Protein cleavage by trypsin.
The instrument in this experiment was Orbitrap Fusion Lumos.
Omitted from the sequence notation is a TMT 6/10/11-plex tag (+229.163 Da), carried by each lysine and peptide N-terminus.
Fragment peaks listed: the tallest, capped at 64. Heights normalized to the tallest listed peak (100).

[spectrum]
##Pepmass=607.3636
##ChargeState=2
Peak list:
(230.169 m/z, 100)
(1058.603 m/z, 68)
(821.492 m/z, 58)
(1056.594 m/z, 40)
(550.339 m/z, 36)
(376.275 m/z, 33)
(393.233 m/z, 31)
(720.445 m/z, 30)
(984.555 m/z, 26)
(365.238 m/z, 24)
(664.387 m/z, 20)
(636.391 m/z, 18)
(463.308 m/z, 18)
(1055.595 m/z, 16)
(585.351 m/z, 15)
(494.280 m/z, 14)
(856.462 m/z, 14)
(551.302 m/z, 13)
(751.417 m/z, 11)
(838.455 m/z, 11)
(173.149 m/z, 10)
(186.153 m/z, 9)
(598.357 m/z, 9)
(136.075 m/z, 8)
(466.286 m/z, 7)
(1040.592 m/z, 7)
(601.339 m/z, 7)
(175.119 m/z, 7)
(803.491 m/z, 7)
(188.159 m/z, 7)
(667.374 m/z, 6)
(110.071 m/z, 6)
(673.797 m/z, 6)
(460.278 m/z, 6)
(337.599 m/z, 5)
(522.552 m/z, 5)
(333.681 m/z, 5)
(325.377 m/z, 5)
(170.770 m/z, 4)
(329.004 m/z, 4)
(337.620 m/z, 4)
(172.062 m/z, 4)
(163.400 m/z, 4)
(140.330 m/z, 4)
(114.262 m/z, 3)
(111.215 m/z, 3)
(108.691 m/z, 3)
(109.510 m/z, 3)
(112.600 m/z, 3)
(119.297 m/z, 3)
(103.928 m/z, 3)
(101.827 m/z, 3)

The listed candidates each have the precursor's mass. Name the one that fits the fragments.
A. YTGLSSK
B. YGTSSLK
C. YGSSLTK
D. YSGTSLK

Candidate A: YTGLSSK.

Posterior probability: 0.99
Peaks accounted for: 376.275 = y1, 463.308 = y2, 550.339 = y3, 720.445 = y5, 821.492 = y6, 393.233 = b1, 494.280 = b2, 551.302 = b3, 664.387 = b4, 751.417 = b5, 838.455 = b6, 365.238 = a1, 466.286 = a2, 636.391 = a4, 598.357 = parent-H2O²⁺, 136.075 = Y immonium, 230.169 = cleaved tag